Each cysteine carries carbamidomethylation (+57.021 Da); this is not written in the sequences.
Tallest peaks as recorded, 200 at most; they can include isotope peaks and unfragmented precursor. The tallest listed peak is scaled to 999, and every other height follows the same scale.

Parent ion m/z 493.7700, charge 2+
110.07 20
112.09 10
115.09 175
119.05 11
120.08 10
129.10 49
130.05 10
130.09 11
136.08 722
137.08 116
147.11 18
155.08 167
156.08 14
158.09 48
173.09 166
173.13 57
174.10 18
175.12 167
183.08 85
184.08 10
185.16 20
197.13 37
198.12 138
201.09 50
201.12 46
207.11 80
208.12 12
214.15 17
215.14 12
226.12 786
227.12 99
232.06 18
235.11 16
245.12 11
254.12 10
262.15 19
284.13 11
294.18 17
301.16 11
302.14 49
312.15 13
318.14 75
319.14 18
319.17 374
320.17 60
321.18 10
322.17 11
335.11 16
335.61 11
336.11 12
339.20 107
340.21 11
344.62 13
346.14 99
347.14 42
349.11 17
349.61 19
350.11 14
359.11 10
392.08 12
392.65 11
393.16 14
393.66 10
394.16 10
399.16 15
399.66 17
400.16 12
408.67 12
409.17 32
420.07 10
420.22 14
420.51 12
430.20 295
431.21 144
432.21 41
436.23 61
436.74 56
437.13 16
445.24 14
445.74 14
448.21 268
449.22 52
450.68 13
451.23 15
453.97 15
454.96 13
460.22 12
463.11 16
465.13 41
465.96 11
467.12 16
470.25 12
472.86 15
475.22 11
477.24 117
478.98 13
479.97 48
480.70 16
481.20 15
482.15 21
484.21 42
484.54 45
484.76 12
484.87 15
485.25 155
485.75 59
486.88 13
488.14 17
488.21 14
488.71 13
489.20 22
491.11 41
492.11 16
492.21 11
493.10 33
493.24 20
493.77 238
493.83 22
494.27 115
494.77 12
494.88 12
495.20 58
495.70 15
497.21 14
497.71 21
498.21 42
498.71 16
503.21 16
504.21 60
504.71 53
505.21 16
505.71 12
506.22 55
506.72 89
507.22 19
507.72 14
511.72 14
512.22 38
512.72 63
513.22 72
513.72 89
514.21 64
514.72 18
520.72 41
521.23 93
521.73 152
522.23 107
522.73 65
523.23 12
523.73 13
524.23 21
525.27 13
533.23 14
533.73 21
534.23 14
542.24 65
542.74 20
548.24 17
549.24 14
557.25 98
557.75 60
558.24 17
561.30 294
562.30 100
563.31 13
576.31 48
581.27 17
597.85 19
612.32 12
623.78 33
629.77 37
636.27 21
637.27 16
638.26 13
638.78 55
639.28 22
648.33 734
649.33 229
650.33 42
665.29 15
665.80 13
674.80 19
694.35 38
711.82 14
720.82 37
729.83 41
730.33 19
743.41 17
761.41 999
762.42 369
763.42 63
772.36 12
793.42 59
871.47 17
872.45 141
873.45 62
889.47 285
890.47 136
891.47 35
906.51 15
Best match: PQISLEGSR
Posterior probability: 0.90
Other candidates: nothing close
Mods: none | Calculated monoisotopic mass: 985.5193 Da | Matched intensity: 56% | Cleavages seen: 8 of 8 | Protein: Granule associated Rac and RHOG effector protein 1 (GARRE1, O15063) | Protein positions: 437-445 | Observed mass: 985.525 Da | Stretches of unproven order: none
Explained peaks: 112.09 immonium R-NH3, 158.09 y1-NH3, 173.13 int IS-CO, 175.12 y1, 198.12 a2, 201.12 int IS, 226.12 b2, 227.12 b2 13C, 245.12 y2-NH3, 262.15 y2, 301.16 y3-H2O, 302.14 y3-NH3, 319.17 y3, 320.17 y3 13C, 321.18 y3 13C2, 322.17 b3-NH3, 339.20 b3, 340.21 b3 13C, 430.20 y4-H2O, 431.21 y4-H2O 13C, 432.21 y4-H2O 13C2, 436.23 y8-H2O^2, 436.74 y8-H2O^2 13C, 445.24 y8^2, 445.74 y8^2 13C, 448.21 y4, 449.22 y4 13C, 484.76 p-H2O^2, 485.25 p-NH3^2, 485.75 p-NH3^2 13C, 493.77 p^2, 494.27 p^2 13C, 494.77 p^2 13C2, 561.30 y5, 562.30 y5 13C, 563.31 y5 13C2, 648.33 y6, 649.33 y6 13C, 650.33 y6 13C2, 743.41 y7-H2O, 761.41 y7, 762.42 y7 13C, 763.42 y7 13C2, 871.47 y8-H2O, 872.45 y8-NH3, 873.45 y8-NH3 13C, 889.47 y8, 890.47 y8 13C, 891.47 y8 13C2

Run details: The origin of the sample is Homo sapiens. Spectra were acquired by HCD fragmentation.